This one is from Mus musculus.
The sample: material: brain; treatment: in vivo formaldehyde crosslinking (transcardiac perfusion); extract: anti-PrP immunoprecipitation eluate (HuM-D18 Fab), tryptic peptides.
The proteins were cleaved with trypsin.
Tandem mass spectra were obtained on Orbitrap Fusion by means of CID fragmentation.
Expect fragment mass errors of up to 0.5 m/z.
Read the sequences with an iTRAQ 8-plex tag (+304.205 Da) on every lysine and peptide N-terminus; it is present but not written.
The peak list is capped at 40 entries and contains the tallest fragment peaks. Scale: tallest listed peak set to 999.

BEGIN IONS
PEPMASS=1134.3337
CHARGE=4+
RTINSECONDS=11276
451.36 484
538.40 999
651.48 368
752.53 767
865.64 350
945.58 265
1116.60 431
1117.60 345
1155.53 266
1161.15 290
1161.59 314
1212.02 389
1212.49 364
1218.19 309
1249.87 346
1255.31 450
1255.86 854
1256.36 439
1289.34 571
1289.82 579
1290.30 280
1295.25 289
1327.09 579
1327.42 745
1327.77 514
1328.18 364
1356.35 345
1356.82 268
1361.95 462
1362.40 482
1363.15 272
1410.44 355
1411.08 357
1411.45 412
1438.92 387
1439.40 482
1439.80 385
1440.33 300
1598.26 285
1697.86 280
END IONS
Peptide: VDNALQSGNSQ[+0.9840]ESVTEQDSKDSTYSLSSTLTLSK as its M+1 isotope
Assignment confidence: 30%
Runners-up: VDNALQ[+0.9840]SGNSQESVTEQDSKDSTYSLSSTLTLSK as its M+1 isotope, probability 5%
Identified fragments (best match): y2 at 538.40; y4 at 752.53; y1 at 451.36; y3 at 651.48; y5 at 865.64; b6 at 945.58